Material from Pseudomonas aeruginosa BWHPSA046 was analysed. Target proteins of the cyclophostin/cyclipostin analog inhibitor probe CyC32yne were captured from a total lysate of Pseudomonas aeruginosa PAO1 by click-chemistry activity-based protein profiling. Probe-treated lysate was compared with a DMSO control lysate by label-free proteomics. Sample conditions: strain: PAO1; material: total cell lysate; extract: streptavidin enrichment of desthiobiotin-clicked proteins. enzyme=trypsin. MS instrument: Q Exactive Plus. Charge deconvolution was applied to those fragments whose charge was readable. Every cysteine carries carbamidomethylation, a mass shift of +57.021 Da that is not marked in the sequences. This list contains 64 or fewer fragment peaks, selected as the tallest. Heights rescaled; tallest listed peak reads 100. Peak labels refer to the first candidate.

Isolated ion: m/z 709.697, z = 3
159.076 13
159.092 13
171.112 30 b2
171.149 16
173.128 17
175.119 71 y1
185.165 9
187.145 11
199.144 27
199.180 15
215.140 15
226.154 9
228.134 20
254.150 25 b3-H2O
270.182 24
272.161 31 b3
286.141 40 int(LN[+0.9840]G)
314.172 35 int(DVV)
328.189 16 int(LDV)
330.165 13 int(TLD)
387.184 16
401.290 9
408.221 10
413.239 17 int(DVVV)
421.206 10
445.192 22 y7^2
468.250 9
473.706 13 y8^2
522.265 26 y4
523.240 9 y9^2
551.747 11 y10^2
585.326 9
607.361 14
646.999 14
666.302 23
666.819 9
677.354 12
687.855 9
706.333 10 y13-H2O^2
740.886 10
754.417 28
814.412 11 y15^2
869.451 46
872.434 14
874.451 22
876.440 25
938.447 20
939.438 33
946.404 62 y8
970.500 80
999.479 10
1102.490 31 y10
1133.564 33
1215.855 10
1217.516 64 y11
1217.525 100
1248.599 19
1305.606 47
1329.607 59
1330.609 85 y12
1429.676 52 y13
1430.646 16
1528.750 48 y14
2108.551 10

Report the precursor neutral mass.
By the relation M = (m/z − 1.00728) × 3, M is 2126.069 Da.

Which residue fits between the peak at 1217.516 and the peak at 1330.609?
For a gap of 113.093, the match is leucine or isoleucine (L/I), with residue mass 113.084.

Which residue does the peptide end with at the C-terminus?
R, that is, arginine.

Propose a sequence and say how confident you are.
IGTLDVVVLN[+0.9840]GVGHDDFAER (secure)

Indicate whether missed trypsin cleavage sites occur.
None were missed.

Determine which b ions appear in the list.
b2 and b3.

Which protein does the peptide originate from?
High-affinity zinc uptake system protein ZnuA (CAZ10_34375, A0A069PX18), residues 89 to 108; it is shared, with other genes numbering 6.